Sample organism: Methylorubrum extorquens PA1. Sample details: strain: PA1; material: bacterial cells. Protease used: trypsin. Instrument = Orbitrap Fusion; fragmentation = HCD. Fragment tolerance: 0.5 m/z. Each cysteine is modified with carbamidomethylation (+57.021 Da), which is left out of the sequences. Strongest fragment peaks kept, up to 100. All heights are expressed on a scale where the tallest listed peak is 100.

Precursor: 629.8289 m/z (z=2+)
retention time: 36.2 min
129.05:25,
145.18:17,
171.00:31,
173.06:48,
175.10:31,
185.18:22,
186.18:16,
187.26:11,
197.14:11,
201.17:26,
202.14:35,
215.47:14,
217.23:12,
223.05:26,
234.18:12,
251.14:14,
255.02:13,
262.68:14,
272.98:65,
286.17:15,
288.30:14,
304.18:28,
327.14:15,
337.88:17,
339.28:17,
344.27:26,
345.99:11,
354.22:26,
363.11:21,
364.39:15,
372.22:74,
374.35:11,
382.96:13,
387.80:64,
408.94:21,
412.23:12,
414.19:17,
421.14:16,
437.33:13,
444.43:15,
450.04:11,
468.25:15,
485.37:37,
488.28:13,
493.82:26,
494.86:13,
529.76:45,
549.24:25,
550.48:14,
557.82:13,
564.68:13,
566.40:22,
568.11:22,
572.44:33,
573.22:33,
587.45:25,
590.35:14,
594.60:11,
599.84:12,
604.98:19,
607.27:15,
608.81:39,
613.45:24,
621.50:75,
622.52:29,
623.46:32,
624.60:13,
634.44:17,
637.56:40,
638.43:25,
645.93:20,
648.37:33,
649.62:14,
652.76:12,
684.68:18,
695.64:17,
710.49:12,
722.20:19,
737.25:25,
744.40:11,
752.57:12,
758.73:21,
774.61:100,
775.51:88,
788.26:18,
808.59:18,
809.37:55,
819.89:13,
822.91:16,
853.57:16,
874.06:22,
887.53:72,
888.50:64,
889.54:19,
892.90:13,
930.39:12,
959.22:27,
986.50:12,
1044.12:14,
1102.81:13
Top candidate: SGGAVIHADLYR - 99%
Molecular formula: C55H87N17O17
Matched intensity: 29%
Observed mass: 1257.643 Da
Stretches of unproven order: S1-G2, L10-Y11
Ions assigned:
- 145.18: b2
- 175.10: y1
- 202.14: b3
- 255.02: b4-H2O
- 272.98: b4
- 344.27: a5
- 354.22: b5-H2O
- 372.22: b5
- 387.80: y6^2+
- 444.43: y7^2+
- 485.37: b6
- 529.76: y9^2+
- 566.40: y4
- 637.56: y5
- 774.61: y6
- 808.59: b9
- 887.53: y7
- 986.50: y8